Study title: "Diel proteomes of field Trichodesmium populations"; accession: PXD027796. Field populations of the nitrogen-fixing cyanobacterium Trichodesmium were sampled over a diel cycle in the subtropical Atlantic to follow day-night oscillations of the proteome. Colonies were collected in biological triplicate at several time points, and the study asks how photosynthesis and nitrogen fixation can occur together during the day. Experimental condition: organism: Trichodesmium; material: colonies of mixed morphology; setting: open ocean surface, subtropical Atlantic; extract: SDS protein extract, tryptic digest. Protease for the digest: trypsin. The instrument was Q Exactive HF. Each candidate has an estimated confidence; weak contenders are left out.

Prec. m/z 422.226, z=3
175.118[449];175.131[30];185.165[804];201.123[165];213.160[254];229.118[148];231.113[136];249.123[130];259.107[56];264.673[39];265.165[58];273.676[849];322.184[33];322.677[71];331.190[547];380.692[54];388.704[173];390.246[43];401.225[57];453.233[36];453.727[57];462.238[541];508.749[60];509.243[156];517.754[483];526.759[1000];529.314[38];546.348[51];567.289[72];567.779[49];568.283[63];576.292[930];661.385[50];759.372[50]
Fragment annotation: y1 (175.118), y4 (546.348), y4++ (273.676), y5++ (331.190), y6++ (388.704), y7++ (462.238), y8++ (526.759), y9++ (576.292), b2 (213.160), y3-NH3 (401.225), y4-H2O++ (264.673), y4-NH3++ (265.165), y5-H2O++ (322.184), y5-NH3++ (322.677), y6-NH3 (759.372), y7-H2O++ (453.233), y7-NH3++ (453.727), y8-H2O++ (517.754), y9-H2O++ (567.289), y9-NH3++ (567.779), a2 (185.165), int. VE-CO (201.123), int. VE (229.118), y9-NH3++ isotope (568.283)
Rank 1: IVEFDDKSRR
Confidence: near certain, 99%
Molecular formula: C54H89N17O18; Calculated monoisotopic mass: 1263.6571 Da; Explained intensity: 90%; Observed mass: 1263.656 Da